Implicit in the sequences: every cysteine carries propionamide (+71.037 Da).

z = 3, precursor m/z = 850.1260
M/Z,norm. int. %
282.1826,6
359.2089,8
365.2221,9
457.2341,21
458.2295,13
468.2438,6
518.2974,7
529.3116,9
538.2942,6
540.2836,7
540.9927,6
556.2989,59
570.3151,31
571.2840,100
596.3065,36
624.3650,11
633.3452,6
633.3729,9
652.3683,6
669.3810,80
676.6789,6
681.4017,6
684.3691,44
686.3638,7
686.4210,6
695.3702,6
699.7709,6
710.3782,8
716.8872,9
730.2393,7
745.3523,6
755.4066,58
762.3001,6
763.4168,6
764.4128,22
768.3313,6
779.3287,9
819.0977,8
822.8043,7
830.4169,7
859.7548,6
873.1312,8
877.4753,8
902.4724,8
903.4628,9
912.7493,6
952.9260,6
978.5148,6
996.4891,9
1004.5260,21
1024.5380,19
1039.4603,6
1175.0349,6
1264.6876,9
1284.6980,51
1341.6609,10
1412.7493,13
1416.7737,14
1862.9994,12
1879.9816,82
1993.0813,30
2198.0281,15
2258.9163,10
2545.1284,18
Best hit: VDIEVLPQELQPALTFALPDPSR [0.99]
Formula: C116H186N28O36 | Precursor error: -0.9 ppm | Explained intensity: 61% | Bonds covered: 11 of 22 | Source protein: MAP kinase-activating death domain protein (MADD, Q8WXG6) | Organism: Homo sapiens
Explained peaks:
- 571.2840: y5
- 1879.9816: y17
- 669.3810: b6
- 556.2989: b5
- 755.4066: y7
- 1284.6980: y12
- 684.3691: y6
- 596.3065: int PQELQ
- 1993.0813: y18
- 457.2341: b4
- 1412.7493: y13
- 1862.9994: y17-NH3
- 1264.6876: b11
- 877.4753: b8-NH3
- 902.4724: y8
- 359.2089: y3
- 538.2942: b5-H2O
- 763.4168: y14(2+)
- 282.1826: int PAL
- 468.2438: int LPQE

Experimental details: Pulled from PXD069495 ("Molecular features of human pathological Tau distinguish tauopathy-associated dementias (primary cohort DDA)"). The sample originates from Homo sapiens. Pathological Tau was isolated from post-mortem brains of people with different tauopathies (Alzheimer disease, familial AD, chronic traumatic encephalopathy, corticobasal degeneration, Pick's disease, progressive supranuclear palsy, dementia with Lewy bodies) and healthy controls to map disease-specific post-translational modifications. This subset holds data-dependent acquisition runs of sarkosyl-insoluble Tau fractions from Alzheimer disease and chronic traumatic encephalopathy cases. Protein digestion was performed with trypsin. Instrument of acquisition: timsTOF Pro.